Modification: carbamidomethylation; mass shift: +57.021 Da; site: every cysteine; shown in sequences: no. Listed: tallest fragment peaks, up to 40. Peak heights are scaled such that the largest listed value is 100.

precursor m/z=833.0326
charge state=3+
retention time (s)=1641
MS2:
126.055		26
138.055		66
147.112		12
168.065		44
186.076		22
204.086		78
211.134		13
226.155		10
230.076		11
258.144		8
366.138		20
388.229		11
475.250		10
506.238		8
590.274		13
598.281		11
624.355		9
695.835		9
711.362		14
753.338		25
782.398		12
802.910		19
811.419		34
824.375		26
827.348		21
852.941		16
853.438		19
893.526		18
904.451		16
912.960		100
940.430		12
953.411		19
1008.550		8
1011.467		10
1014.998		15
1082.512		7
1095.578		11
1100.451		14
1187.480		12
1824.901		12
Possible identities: {"NDPKNEEIAANNSM(ox)EAYDEAQK": 0.99}
Modifications: oxidation on M14
Formula: C101H157N29O43S
Bonds covered: 13 of 21
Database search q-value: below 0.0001
Precursor neutral mass: 2496.076 Da
Order not fixed by the main ion series: N1-D2, P3-E7, E19-Q21
Ion assignments: {"y1": 147.112, "b2": 230.076, "y2-NH3": 258.144, "y4": 475.250, "b9++": 506.238, "y5": 590.274, "int. PKNEE": 598.281, "int. PKNEEI": 711.362, "y6": 753.338, "y7": 824.375, "b7": 827.348, "b8": 940.430, "y8": 953.411, "b9": 1011.467, "b10": 1082.512, "y9": 1100.451, "y10": 1187.480}

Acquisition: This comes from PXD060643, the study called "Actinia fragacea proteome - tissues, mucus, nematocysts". The sample derives from Actinia fragacea. SDT lysis with sonication (tissues homogenised), FASP with trypsin digestion, C18 desalting; nano-LC-MS/MS on PepMap C18 column, Q Exactive HF, positive mode, data-dependent top-15 acquisition. The sample: material: nematocysts; extract: SDT buffer protein extract, trypsin digest. Digestion: trypsin. Measurements were performed with Q Exactive HF as the instrument.